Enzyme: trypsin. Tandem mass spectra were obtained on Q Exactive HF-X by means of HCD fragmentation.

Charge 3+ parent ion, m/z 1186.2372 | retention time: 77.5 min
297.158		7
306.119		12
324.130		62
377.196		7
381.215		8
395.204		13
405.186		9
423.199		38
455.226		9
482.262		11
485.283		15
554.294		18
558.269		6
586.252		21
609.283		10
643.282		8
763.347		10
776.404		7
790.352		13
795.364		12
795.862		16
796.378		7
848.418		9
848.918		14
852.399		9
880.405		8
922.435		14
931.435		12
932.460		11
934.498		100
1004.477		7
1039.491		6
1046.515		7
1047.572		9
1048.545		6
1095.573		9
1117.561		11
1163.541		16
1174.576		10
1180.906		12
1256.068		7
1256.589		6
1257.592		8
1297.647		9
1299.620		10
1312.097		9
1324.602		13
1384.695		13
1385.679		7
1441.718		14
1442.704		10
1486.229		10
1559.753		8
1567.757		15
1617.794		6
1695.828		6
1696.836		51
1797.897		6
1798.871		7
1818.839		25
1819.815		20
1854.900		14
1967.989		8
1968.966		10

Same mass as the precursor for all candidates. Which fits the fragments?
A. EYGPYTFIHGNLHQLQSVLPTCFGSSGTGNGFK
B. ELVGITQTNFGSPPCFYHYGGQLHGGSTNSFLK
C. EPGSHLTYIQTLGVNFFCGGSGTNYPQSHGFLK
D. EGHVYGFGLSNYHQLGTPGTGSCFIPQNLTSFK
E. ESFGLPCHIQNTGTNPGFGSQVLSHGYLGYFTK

Final answer: D, EGHVYGFGLSNYHQLGTPGTGSCFIPQNLTSFK.

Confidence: 99%
Ions assigned: y8 = 934.498, b3 = 324.130, y16 = 1696.836, b4 = 423.199, b5 = 586.252, internal PQNLT = 554.294, b14(2+) M+1 = 795.862, y29(2+) = 1567.757, y16(2+) = 848.918, y13 = 1441.718, y18 = 1854.900, b17-17(2+) = 922.435, b7 = 790.352, a4 = 395.204, b12 = 1324.602, y12 = 1384.695, b14(2+) = 795.364, b3-18 = 306.119, y4 = 482.262, y28(2+) = 1486.229, b25(2+) = 1312.097, b4-18 = 405.186, y11 = 1297.647, y9 = 1047.572, y19 = 1967.989, b6 = 643.282, y3 = 381.215, b16(2+) = 880.405, a5 = 558.269, y20(2+) = 1048.545, y17 = 1797.897